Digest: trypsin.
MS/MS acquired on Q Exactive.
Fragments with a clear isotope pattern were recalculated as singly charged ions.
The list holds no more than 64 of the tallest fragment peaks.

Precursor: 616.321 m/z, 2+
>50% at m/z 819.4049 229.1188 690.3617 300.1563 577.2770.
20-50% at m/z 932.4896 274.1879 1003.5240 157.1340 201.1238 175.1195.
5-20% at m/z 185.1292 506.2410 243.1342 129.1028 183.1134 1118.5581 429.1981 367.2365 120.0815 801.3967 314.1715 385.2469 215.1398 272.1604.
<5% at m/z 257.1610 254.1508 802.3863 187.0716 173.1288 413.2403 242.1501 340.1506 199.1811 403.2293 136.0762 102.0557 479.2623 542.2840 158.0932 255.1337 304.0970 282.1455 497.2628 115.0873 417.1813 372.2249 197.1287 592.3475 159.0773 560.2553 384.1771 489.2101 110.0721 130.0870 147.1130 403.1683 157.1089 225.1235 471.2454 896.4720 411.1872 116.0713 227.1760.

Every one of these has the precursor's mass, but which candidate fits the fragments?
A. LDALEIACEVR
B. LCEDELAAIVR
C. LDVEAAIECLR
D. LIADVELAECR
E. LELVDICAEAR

A. b and y ions matched in the spectrum: 14 for A, 3 for B, 4 for C, 5 for D and 3 for E.

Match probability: 99%
Matched peaks: y1 = 175.1195, y2 = 274.1879, y3 = 403.2293, y4 = 506.2410, y5 = 577.2770, y6 = 690.3617, y7 = 819.4049, y8 = 932.4896, y9 = 1003.5240, y10 = 1118.5581, b2 = 229.1188, b3 = 300.1563, b4 = 413.2403, b5 = 542.2840, y1-H2O = 157.1089, y1-NH3 = 158.0932, y2-NH3 = 257.1610, y4-NH3 = 489.2101, y5-NH3 = 560.2553, y7-H2O = 801.3967, b3-H2O = 282.1455, a2 = 201.1238, a3 = 272.1604, a4 = 385.2469, internal AL-CO = 157.1340, internal DA-CO = 159.0773, internal AL = 185.1292, internal DA = 187.0716, internal LE-CO = 215.1398, internal LE-H2O = 225.1235, internal LE = 243.1342, internal ACE = 304.0970, internal ALE = 314.1715, internal ACEV = 403.1683, internal EIAC = 417.1813, internal DALE = 429.1981, imm. E = 102.0557